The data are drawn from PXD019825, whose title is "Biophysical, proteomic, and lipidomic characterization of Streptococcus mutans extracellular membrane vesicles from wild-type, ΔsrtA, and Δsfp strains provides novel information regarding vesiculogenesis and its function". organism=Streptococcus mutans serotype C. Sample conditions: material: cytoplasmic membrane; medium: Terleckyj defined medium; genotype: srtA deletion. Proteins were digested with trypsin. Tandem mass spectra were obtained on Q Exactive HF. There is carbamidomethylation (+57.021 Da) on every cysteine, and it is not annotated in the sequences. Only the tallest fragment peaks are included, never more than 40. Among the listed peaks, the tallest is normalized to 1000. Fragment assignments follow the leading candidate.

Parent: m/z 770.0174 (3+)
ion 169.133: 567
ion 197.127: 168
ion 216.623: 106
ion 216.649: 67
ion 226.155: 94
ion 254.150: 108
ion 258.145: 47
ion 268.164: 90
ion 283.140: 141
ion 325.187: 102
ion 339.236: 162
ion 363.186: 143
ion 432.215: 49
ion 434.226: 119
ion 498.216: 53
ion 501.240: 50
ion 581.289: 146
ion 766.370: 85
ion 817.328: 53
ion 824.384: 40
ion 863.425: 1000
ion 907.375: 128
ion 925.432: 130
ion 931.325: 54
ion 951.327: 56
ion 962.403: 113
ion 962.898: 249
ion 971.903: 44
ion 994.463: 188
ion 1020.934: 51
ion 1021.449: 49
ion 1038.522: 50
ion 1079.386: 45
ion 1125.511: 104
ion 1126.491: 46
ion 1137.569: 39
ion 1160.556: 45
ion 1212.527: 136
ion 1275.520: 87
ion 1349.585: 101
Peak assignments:
169.133: internal PV-CO
197.127: internal PV
254.150: internal GPV
258.145: y2-H2O
268.164: b3
283.140: internal PGQ
325.187: internal PVQ
363.186: y3
432.215: y8++
434.226: y4
501.240: internal PGQFA
581.289: y5
766.370: y7
817.328: y15-NH3++
863.425: y8
907.375: y16++
962.403: y17-H2O++
962.898: y17-NH3++
994.463: y9
1020.934: y18++
1125.511: y10
1212.527: y11
1349.585: y12
Potential peptides:
#1 LGPVQYEGN[Deamidated]HSMMPGQFASEK: high, 85%
Modified residues: deamidation on N9
Calculated mass: 2307.0300 Da
Precursor error: +0.2 ppm
Intensity explained: 77%
Backbone bonds with an ion: 11 of 20
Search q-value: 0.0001
Protein match: ATP-dependent zinc metalloprotease FtsH (ftsH, Q8DWM7)
Protein's organism: Streptococcus mutans
Precursor neutral mass: 2307.030 Da
Residues the ladder does not order: L1-P3, V4-Q5, Y6-N9, G15-Q16, S19-K21